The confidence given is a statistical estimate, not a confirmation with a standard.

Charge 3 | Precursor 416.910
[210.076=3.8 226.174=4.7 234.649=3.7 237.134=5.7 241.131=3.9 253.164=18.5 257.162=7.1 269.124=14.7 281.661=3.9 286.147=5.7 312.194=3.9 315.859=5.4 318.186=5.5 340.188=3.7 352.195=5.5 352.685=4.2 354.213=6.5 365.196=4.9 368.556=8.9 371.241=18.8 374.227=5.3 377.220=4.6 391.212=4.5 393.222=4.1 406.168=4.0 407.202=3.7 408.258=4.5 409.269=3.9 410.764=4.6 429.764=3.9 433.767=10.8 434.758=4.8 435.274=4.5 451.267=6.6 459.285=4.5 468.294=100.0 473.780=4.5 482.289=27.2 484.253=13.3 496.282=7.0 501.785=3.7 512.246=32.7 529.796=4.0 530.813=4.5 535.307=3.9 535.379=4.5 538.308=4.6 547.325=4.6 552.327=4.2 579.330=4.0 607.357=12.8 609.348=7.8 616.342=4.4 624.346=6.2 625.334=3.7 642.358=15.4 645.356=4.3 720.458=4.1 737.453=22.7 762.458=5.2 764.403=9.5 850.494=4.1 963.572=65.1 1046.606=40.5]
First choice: ERPELRPPVR
Match confidence: 99%
Intensity explained: 56%
Bond coverage: 6 of 9
Neutral mass: 1247.708 Da
Ion assignments:
468.29: y4
963.57: y8
512.25: b4
482.29: y8 2+
371.24: y3
269.12: b2-NH3
484.25: a4
607.36: y5-NH3
433.77: y7 2+
764.40: b6-NH3
257.16: y2-NH3
451.27: y4-NH3
354.21: y3-NH3
286.15: b2
365.20: b3-H2O
391.21: b6 2+
473.78: y8-NH3 2+
720.46: y6-NH3
234.65: y4 2+
625.33: b5
340.19: internal PEL

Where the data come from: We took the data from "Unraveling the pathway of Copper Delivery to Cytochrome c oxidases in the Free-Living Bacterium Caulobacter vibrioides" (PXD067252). Species sampled: Caulobacter vibrioides NA1000. Sample details: strain: NA1000; material: whole cells. Digestion was done with trypsin. Acquired on timsTOF Pro.